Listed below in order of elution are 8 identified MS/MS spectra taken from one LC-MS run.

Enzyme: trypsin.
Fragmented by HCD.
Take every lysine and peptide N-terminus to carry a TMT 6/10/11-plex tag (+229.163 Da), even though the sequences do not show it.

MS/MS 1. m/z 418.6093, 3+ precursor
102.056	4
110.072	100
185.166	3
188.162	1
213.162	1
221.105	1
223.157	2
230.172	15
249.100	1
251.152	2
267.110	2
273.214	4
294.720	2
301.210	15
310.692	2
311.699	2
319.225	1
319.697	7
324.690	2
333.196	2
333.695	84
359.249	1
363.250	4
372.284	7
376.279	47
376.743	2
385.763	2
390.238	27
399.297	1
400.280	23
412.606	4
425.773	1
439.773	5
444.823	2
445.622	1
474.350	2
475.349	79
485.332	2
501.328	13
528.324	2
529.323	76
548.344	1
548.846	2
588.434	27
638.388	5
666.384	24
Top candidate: AVEHLVK
Match confidence: 99%
Modified residues: only the fixed ones
Chemical formula: C52[13C]8H102N12[15N]2O14
Calculated mass: 1252.7909 Da
Precursor mass error: +12.1 ppm
Explained intensity: 94%
Identified fragments: 110.072 -> imm H | 333.695 -> b4(2+) | 475.349 -> y2 | 529.323 -> b3 | 376.279 -> y1 | 588.434 -> y3 | 390.238 -> b5(2+) | 666.384 -> b4 | 400.280 -> b2 | 230.172 -> intact tag | 301.210 -> b1 | 501.328 -> a3 | 372.284 -> a2 | 439.773 -> b6(2+) | 638.388 -> a4 | 273.214 -> a1 | 363.250 -> y4(2+) | 412.606 -> p-18(3+) | 102.056 -> imm E | 185.166 -> int. LV-28 | 294.720 -> y3(2+) | 251.152 -> int. HL | 324.690 -> b4-18(2+) | 223.157 -> int. HL-28 | 267.110 -> int. EH | 249.100 -> int. EH-18 | 213.162 -> int. LV | 359.249 -> y1-17

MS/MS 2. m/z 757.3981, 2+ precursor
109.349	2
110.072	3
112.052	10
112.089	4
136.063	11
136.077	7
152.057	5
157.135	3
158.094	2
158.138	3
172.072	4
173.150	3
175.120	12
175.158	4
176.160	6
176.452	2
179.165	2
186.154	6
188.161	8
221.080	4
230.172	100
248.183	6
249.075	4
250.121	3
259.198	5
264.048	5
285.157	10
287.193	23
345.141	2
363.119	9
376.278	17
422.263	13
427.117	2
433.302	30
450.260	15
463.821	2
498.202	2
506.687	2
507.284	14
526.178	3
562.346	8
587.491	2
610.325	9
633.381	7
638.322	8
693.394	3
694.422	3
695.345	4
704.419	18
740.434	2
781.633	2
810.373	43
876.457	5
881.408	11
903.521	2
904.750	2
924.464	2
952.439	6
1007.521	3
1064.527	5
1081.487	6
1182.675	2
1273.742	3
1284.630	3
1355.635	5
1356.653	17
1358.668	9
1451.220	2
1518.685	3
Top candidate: GYGMGDAAEGK
Match confidence: 99%
Modified residues: only the fixed ones
Chemical formula: C59[13C]8H106N14[15N]2O21S
Calculated mass: 1512.7648 Da
Precursor mass error: +11.1 ppm
Explained intensity: 63%
Identified fragments: 230.172 -> intact tag | 810.373 -> b6 | 433.302 -> y2 | 287.193 -> b1 | 704.419 -> y5 | 376.278 -> y1 | 450.260 -> b2 | 507.284 -> b3 | 422.263 -> a2 | 881.408 -> b7 | 610.325 -> a4 | 562.346 -> y3 | 638.322 -> b4 | 136.077 -> imm Y | 633.381 -> y4 | 1081.487 -> b9 | 952.439 -> b8 | 876.457 -> y7 | 1064.527 -> y9 | 259.198 -> a1 | 695.345 -> b5 | 1007.521 -> y8

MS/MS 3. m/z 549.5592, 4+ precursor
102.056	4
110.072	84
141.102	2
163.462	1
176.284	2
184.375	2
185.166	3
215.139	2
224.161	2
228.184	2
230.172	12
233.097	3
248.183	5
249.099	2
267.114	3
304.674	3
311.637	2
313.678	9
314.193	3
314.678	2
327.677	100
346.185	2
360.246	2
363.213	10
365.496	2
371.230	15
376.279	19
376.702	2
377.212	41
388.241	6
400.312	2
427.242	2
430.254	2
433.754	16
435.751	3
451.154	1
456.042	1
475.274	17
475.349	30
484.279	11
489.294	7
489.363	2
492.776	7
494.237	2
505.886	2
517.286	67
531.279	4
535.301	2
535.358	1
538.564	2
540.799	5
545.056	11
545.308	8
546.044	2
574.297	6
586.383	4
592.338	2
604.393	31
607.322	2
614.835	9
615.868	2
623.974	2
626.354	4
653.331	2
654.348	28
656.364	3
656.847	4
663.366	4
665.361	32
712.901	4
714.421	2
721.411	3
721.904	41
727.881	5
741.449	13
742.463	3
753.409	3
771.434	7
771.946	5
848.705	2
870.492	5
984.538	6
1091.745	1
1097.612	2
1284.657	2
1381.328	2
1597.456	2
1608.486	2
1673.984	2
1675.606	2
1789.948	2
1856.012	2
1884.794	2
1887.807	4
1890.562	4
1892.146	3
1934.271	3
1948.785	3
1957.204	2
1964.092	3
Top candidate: SAEHVLTMLNEHEVK
Match confidence: 99%
Modified residues: only the fixed ones
Chemical formula: C90[13C]8H161N23[15N]2O29S
Calculated mass: 2194.1822 Da
Precursor mass error: +11.6 ppm
Explained intensity: 84%
Identified fragments: 327.677 -> b4(2+) | 110.072 -> imm H | 517.286 -> b3 | 721.904 -> y10(2+) | 377.212 -> b5(2+) | 665.361 -> y9(2+) | 604.393 -> y3 | 475.349 -> y2 | 654.348 -> b4 | 376.279 -> y1 | 475.274 -> b7-18(2+) | 433.754 -> b6(2+) | 371.230 -> y4(2+) | 741.449 -> y4 | 230.172 -> intact tag | 545.056 -> p-18(4+) | 484.279 -> b7(2+) | 614.835 -> y8(2+) | 545.308 -> p-17(4+) | 492.776 -> y6(2+) | 771.434 -> y11(2+) | 489.294 -> a3 | 574.297 -> b13(3+) | 388.241 -> b2 | 984.538 -> y6 | 727.881 -> b11(2+) | 540.799 -> b8-18(2+) | 870.492 -> y5 | 626.354 -> a4 | 586.383 -> y3-18 | 656.847 -> y9-17(2+) | 663.366 -> b10(2+) | 531.279 -> b12(3+) | 102.056 -> imm E | 712.901 -> y10-18(2+) | 435.751 -> y5(2+) | 656.364 -> y9-18(2+) | 753.409 -> b5 | 233.097 -> int. TM | 607.322 -> b14(3+) | 346.185 -> int. LTM | 215.139 -> int. LT | 1789.948 -> y13-18 | 1097.612 -> y7 | 360.246 -> a2 | 494.237 -> int. LNEH | 427.242 -> y5-17(2+)

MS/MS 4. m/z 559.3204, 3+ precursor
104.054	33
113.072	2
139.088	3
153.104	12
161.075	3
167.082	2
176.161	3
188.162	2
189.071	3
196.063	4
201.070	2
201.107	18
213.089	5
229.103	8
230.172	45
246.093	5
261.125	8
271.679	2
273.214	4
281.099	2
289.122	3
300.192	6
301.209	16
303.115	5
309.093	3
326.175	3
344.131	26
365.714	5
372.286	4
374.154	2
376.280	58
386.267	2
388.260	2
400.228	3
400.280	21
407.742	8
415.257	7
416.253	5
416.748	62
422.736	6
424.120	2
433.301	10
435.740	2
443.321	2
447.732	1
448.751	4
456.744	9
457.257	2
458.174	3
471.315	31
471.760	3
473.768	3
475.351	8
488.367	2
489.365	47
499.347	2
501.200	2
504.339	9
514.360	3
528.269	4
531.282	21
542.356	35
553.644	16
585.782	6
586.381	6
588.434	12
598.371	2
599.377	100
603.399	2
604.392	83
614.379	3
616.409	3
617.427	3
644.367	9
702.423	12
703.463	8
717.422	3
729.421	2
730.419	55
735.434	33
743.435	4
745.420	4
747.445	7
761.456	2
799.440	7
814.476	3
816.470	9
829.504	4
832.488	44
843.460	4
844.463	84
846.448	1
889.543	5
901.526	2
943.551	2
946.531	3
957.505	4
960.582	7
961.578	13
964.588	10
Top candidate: AVAAGMNPMDLK
Match confidence: 99%
Modified residues: only the fixed ones
Chemical formula: C67[13C]8H128N16[15N]2O20S2
Calculated mass: 1674.9203 Da
Precursor mass error: +11.4 ppm
Explained intensity: 75%
Identified fragments: 599.377 -> b5 | 844.463 -> b7 | 604.392 -> y3 | 416.748 -> y5(2+) | 376.280 -> y1 | 730.419 -> b6 | 489.365 -> y2 | 230.172 -> intact tag | 832.488 -> y5 | 542.356 -> b4 | 104.054 -> imm M | 735.434 -> y4 | 471.315 -> b3 | 344.131 -> int. PMD | 400.280 -> b2 | 201.107 -> int. PM-28 | 553.644 -> p-17(3+) | 301.209 -> b1 | 702.423 -> a6 | 816.470 -> a7 | 407.742 -> y5-18(2+) | 229.103 -> int. PM | 586.381 -> y3-18 | 303.115 -> int. GMN | 246.093 -> int. MN | 372.286 -> a2 | 273.214 -> a1 | 814.476 -> y5-18 | 717.422 -> y4-18 | 473.768 -> y6(2+) | 161.075 -> int. GM-28 | 514.360 -> a4 | 189.071 -> int. GM | 946.531 -> y6 | 458.174 -> int. NPMD | 443.321 -> a3 | 374.154 -> int. AGMN

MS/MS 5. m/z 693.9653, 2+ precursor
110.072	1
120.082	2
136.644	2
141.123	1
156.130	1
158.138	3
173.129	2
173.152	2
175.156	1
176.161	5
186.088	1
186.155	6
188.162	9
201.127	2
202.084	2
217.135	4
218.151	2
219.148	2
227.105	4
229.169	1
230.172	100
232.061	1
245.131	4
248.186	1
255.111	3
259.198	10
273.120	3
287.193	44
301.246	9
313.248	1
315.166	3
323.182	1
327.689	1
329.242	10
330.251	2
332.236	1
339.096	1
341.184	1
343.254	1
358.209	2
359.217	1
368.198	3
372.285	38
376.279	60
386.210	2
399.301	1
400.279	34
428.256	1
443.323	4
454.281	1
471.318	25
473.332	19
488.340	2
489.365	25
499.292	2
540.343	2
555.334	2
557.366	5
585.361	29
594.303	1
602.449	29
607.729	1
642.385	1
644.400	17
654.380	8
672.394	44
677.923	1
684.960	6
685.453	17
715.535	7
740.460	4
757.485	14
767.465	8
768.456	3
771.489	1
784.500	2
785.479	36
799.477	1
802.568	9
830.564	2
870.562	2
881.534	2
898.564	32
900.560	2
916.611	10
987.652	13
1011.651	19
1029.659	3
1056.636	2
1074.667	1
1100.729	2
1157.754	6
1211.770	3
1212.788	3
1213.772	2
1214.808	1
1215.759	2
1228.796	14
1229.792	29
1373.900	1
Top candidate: GIANSILIK
Match confidence: 99%
Modified residues: only the fixed ones
Chemical formula: C58[13C]8H117N13[15N]2O16
Calculated mass: 1385.9012 Da
Precursor mass error: +10.7 ppm
Explained intensity: 76%
Identified fragments: 230.172 -> intact tag | 376.279 -> y1 | 287.193 -> b1 | 672.394 -> b5 | 372.285 -> a2 | 785.479 -> b6 | 400.279 -> b2 | 898.564 -> b7 | 585.361 -> b4 | 602.449 -> y3 | 471.318 -> b3 | 489.365 -> y2 | 1011.651 -> b8 | 685.453 -> p-17(2+) | 644.400 -> a5 | 757.485 -> a6 | 987.652 -> y7 | 916.611 -> y6 | 259.198 -> a1 | 802.568 -> y5 | 654.380 -> b5-18 | 767.465 -> b6-18 | 715.535 -> y4 | 684.960 -> p-18(2+) | 557.366 -> a4 | 443.323 -> a3 | 768.456 -> b6-17 | 255.111 -> int. ANS-18 | 273.120 -> int. ANS | 881.534 -> b7-17 | 1100.729 -> y8 | 201.127 -> int. SI | 386.210 -> int. IANS | 173.129 -> int. SI-28 | 202.084 -> int. NS | 428.256 -> int. NSIL | 186.088 -> int. AN

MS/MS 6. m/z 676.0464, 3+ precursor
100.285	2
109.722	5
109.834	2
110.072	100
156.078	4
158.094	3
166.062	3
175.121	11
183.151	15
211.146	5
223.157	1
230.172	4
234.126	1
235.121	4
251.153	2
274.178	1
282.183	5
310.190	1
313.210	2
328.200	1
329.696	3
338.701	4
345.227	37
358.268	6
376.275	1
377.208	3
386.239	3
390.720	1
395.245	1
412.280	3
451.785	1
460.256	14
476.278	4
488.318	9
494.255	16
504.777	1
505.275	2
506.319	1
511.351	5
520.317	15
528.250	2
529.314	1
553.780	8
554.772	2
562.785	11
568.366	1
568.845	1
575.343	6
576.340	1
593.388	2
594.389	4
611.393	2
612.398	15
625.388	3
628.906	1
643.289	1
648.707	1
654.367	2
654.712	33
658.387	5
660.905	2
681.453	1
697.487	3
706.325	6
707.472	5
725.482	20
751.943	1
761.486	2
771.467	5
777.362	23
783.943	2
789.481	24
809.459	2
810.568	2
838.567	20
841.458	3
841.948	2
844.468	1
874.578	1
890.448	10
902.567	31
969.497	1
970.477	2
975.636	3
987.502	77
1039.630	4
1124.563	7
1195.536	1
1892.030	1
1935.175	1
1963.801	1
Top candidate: M[+15.9949]VVTLIHPIAMDDGLR
Match confidence: 99%
Modified residues: oxidation on M1
Chemical formula: C86[13C]4H153N22[15N]O25S2
Calculated mass: 2025.0954 Da
Precursor mass error: +10.8 ppm
Explained intensity: 85%
Identified fragments: 110.072 -> imm H | 987.502 -> y9 | 345.227 -> y3 | 654.712 -> p-64(3+) | 902.567 -> b6 | 789.481 -> b5 | 777.362 -> y7 | 725.482 -> b5-64 | 838.567 -> b6-64 | 494.255 -> y9(2+) | 183.151 -> int. PI-28 | 612.398 -> b4-64 | 520.317 -> b7(2+) | 460.256 -> y4 | 562.785 -> y10(2+) | 175.121 -> y1 | 890.448 -> y8 | 553.780 -> y10-18(2+) | 1124.563 -> y10 | 706.325 -> y6 | 575.343 -> b3 | 282.183 -> int. PIA | 771.467 -> b5-18 | 211.146 -> int. PI | 658.387 -> b4-18 | 511.351 -> b3-64 | 1039.630 -> b7 | 235.121 -> int. HP | 230.172 -> intact tag | 476.278 -> b2 | 412.280 -> b2-64 | 841.458 -> b13(2+) | 158.094 -> y1-17 | 625.388 -> b9(2+) | 377.208 -> b1 | 761.486 -> a5 | 528.250 -> int. PIAMD | 251.153 -> int. IH | 783.943 -> b12(2+) | 970.477 -> y9-17 | 660.905 -> b10(2+) | 969.497 -> y9-18 | 328.200 -> y3-17 | 223.157 -> int. IH-28 | 568.845 -> b8(2+)

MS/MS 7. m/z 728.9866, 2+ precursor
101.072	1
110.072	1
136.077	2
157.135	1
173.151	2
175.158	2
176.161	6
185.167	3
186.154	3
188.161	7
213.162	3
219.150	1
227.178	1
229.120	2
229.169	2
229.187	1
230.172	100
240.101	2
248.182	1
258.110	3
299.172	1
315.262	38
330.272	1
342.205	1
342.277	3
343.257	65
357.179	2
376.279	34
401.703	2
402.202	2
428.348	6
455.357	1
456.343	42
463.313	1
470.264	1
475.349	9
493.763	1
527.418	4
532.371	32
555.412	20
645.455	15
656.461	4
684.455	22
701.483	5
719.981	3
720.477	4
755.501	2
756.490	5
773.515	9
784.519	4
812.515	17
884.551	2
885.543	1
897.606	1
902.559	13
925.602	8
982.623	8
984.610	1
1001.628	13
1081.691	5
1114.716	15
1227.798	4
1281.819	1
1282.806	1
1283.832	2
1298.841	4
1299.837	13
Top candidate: IIVEQLGVK
Match confidence: 99%
Modified residues: only the fixed ones
Chemical formula: C62[13C]8H123N13[15N]2O17
Calculated mass: 1455.9430 Da
Precursor mass error: +10.7 ppm
Explained intensity: 87%
Identified fragments: 230.172 -> intact tag | 343.257 -> b1 | 456.343 -> b2 | 315.262 -> a1 | 376.279 -> y1 | 532.371 -> y3 | 684.455 -> b4 | 555.412 -> b3 | 812.515 -> b5 | 645.455 -> y4 | 1114.716 -> y8 | 902.559 -> y6 | 1001.628 -> y7 | 773.515 -> y5 | 475.349 -> y2 | 982.623 -> b7 | 925.602 -> b6 | 428.348 -> a2 | 1081.691 -> b8 | 756.490 -> y5-17 | 656.461 -> a4 | 720.477 -> p-17(2+) | 784.519 -> a5 | 527.418 -> a3 | 185.167 -> int. IV-28 | 258.110 -> int. EQ | 719.981 -> p-18(2+) | 213.162 -> int. IV | 357.179 -> int. VEQ | 240.101 -> int. EQ-18 | 229.120 -> int. VE | 884.551 -> y6-18 | 897.606 -> a6 | 101.072 -> imm Q | 470.264 -> int. IVEQ | 984.610 -> y7-17 | 342.205 -> int. IVE | 299.172 -> int. QLG

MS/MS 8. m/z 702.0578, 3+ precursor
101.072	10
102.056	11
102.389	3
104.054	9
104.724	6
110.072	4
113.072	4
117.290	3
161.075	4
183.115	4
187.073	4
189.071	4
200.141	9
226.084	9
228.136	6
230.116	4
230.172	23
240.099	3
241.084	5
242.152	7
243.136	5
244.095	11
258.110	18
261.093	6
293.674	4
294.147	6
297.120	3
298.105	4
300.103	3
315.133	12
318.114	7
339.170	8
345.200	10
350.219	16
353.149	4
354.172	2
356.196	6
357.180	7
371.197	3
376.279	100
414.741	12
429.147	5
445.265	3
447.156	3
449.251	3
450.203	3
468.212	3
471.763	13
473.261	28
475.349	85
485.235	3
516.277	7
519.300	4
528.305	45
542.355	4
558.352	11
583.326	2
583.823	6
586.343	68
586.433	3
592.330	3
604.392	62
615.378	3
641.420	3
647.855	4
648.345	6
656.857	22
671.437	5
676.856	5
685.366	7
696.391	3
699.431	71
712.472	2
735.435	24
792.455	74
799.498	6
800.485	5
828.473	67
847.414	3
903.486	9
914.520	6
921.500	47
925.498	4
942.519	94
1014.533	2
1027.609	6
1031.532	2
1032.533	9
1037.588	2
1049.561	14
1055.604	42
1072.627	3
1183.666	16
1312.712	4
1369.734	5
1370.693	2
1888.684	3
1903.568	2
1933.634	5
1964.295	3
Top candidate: DQLLENLQEGMEVK
Match confidence: 99%
Modified residues: only the fixed ones
Chemical formula: C85[13C]8H156N20[15N]2O30S
Calculated mass: 2103.1288 Da
Precursor mass error: +10.8 ppm
Explained intensity: 80%
Identified fragments: 376.279 -> y1 | 942.519 -> b6 | 475.349 -> y2 | 792.455 -> y5 | 699.431 -> b4 | 586.343 -> b3 | 828.473 -> b5 | 604.392 -> y3 | 921.500 -> y6 | 1055.604 -> b7 | 473.261 -> b2 | 735.435 -> y4 | 230.172 -> intact tag | 258.110 -> int. QE | 1183.666 -> b8 | 1049.561 -> y7 | 315.133 -> int. QEG | 244.095 -> int. EN | 558.352 -> a3 | 102.056 -> imm E | 345.200 -> b1 | 101.072 -> imm Q | 226.084 -> int. EN-18 | 903.486 -> y6-18 | 104.054 -> imm M | 200.141 -> int. NL-28 | 1032.533 -> y7-17 | 339.170 -> int. LEN-18 | 242.152 -> int. QL | 357.180 -> int. LEN | 516.277 -> y7-18(2+) | 318.114 -> int. EGM | 228.136 -> int. NL | 261.093 -> int. ME | 914.520 -> a6 | 356.196 -> int. NLQ | 1027.609 -> a7 | 243.136 -> int. LE | 671.437 -> a4 | 1369.734 -> b10 | 1312.712 -> b9 | 189.071 -> int. GM | 925.498 -> b6-17 | 230.116 -> int. QE-28 | 187.073 -> int. EG | 161.075 -> int. GM-28 | 300.103 -> int. EGM-18 | 240.099 -> int. QE-18 | 297.120 -> int. QEG-18 | 371.197 -> int. LQE | 445.265 -> a2 | 447.156 -> int. EGME | 1037.588 -> b7-18